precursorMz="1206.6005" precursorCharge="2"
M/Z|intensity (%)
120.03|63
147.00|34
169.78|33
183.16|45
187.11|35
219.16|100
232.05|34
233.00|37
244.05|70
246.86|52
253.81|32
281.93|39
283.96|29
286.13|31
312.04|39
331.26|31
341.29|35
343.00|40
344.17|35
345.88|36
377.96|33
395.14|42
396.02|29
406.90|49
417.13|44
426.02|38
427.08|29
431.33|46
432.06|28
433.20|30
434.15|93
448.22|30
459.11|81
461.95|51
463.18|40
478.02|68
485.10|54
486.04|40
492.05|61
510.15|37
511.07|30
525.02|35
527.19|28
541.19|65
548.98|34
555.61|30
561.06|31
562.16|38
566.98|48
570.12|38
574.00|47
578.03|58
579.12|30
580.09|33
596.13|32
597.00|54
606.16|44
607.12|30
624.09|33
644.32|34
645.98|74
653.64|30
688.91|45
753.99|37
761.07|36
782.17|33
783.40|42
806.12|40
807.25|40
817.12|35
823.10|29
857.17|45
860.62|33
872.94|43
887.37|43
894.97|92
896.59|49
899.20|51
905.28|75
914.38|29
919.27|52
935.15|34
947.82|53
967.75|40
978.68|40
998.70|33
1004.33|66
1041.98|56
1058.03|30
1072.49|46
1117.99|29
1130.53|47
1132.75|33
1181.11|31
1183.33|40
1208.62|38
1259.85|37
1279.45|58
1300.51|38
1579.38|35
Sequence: FVETFPILADDC(cam)VNILMTTGR - highly likely
Mods: carbamidomethylation on C12 | Formula: C107H170N26O33S2 | Precursor error: -0.0 ppm | Matched intensity: 15% | Source protein: Integrator complex subunit 2 (IntS2, Q9VX31) | Protein positions: 1031-1051 | Protein's organism: Drosophila melanogaster | Measured neutral mass: 2411.186 Da | Order not shown by the fragments: F1-V2, E3-F5, P6-D10, D11-C12, N14-M17, G20-R21
Peak identities:
y2 +GR	232.05
y4 +TT	434.15
y8	905.28
y9 +V	1004.33
y11 +DC(cam)	1279.45
y16^2+	894.97
b2 +FV	246.86
b5 +ETF	624.09
b4-H2O	459.11
b5-H2O	606.16

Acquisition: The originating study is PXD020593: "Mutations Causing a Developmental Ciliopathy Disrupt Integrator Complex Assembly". Species listed for the study: Drosophila melanogaster and Homo sapiens. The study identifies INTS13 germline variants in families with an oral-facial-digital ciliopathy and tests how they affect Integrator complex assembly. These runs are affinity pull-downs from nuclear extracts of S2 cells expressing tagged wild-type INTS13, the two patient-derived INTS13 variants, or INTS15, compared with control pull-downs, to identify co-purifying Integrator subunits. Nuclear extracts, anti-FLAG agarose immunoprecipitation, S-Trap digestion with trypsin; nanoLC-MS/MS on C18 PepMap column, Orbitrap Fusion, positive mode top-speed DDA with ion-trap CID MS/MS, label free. Conditions of this sample: strain: S2. Peptides were generated by digestion with trypsin. The data come from Orbitrap Fusion. MS2 resolution: low (0.5 m/z tolerance).